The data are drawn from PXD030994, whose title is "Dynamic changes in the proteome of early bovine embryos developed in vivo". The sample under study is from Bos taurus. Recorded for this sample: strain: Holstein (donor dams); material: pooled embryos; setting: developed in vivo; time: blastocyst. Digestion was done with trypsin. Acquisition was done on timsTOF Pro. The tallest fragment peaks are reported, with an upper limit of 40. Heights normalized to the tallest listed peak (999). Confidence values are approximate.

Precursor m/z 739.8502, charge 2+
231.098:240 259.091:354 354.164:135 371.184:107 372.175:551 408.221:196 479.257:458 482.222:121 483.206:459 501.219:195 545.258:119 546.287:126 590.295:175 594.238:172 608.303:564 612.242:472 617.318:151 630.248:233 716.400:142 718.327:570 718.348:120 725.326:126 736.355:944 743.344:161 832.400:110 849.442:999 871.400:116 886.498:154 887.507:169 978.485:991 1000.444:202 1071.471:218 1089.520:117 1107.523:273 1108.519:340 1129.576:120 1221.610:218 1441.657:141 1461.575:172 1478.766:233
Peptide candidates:
1. EELEELQEAFNK 99%
PTMs: none; Elemental formula: C64H99N15O25; Intensity explained: 74%; Backbone bonds with an ion: 8 of 11; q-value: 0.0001; Protein: Plastin-1 (PLS1, A6H742); Observed mass: 1477.686 Da; Residues the ladder does not order: F10-K12
Peak annotations: 408.221: y3; 479.257: y4; 608.303: y5; 736.355: y6; 849.442: y7; 978.485: y8; 1107.523: y9; 259.091: b2; 372.175: b3; 501.219: b4; 743.344: b6; 871.400: b7; 1000.444: b8; 1071.471: b9; 590.295: y5-H2O; 718.348: y6-H2O; 1089.520: y9-H2O; 545.258: y9-H2O(2+); 354.164: b3-H2O; 483.206: b4-H2O; 612.242: b5-H2O; 725.326: b6-H2O; 231.098: a2; 1108.519: y9 isotope